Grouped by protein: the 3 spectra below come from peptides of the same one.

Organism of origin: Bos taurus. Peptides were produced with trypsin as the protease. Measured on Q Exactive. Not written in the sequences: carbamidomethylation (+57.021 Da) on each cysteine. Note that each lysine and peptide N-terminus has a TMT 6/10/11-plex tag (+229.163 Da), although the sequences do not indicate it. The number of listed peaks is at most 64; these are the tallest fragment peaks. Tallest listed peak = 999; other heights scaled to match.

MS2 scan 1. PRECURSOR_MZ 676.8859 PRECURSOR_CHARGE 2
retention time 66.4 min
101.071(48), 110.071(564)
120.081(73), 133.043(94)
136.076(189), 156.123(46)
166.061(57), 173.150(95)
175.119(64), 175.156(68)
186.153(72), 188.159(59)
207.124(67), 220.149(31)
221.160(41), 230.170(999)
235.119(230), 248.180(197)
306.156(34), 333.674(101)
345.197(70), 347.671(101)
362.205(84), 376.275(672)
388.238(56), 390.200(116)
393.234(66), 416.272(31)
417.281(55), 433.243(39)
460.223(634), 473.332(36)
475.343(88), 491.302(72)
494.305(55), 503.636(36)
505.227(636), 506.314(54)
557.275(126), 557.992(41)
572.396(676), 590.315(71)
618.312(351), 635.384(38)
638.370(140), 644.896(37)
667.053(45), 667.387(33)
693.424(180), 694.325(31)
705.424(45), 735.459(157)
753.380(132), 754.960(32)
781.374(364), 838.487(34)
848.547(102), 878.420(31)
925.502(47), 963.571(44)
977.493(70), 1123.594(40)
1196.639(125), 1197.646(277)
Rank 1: CDLYPVK
How sure: 99%
Identified fragments:
133.043  Imm-C(cam)
136.076  Imm-Y
230.170  intact tag
362.205  a1
376.275  y1
390.200  b1
475.343  y2
505.227  b2
572.396  y3
590.315  a3
618.312  b3
735.459  y4
753.380  a4
781.374  b4
848.547  y5
878.420  b5
963.571  y6
977.493  b6

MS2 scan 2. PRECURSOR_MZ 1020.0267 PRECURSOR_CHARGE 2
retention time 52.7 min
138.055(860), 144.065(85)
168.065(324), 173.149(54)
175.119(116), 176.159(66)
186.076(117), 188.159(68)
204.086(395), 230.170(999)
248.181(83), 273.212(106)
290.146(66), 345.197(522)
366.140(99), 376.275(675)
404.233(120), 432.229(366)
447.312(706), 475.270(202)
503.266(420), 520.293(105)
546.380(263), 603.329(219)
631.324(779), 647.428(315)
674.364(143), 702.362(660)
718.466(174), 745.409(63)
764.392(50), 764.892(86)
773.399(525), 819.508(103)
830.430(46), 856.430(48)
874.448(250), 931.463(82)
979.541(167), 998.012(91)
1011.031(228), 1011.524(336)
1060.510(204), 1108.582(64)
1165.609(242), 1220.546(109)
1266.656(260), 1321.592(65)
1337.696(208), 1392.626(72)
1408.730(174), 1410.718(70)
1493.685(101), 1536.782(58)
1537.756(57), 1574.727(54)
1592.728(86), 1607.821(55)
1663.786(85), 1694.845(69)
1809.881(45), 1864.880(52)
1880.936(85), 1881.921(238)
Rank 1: DSAQAATGECTATVAK
How sure: 99%
Identified fragments:
230.170  intact tag
345.197  b1
376.275  y1
404.233  a2
432.229  b2
447.312  y2
475.270  a3
503.266  b3
546.380  y3
603.329  a4
631.324  b4
647.428  y4
674.364  a5
702.362  b5
718.466  y5
745.409  a6
773.399  b6
819.508  y6
856.430  b7-18
874.448  b7
931.463  b8
979.541  y7
1011.031  p-18^2
1011.524  p-18^2 M+1
1060.510  b9
1108.582  y8
1165.609  y9
1220.546  b10
1266.656  y10
1321.592  b11
1337.696  y11
1392.626  b12
1408.730  y12
1493.685  b13
1536.782  y13
1574.727  b14-18
1592.728  b14
1607.821  y14
1663.786  b15
1694.845  y15

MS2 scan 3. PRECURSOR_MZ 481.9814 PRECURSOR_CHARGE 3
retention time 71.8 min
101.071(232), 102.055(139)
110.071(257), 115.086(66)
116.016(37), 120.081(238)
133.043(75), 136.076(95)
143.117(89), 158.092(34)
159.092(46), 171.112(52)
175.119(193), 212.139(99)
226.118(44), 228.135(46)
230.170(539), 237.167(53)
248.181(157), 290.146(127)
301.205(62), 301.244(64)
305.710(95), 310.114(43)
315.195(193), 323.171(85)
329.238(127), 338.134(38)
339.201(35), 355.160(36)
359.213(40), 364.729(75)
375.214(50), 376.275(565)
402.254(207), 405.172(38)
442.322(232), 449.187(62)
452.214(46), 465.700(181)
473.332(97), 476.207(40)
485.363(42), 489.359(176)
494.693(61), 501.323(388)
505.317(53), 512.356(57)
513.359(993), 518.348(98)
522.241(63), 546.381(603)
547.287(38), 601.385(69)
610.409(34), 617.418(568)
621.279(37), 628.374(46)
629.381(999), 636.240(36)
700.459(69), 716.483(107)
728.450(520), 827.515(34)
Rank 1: ATVQVVAGLK
How sure: 99%
Identified fragments:
101.071  Imm-Q
143.117  VA-28 internal
171.112  VA internal
228.135  VQ internal
230.170  intact tag
301.205  b1
376.275  y1
402.254  b2
473.332  a3
489.359  y2
501.323  b3
546.381  y3
601.385  a4
617.418  y4
629.381  b4
700.459  a5
716.483  y5
728.450  b5
827.515  b6

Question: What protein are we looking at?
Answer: Kininogen-1 (KNG1, P01044).

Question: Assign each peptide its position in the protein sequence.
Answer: DSAQAATGECTATVAK (97-112), CDLYPVK (247-253), ATVQVVAGLK (306-315).

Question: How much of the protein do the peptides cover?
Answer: The sequence coverage is 33 of 621 residues, equal to 5%.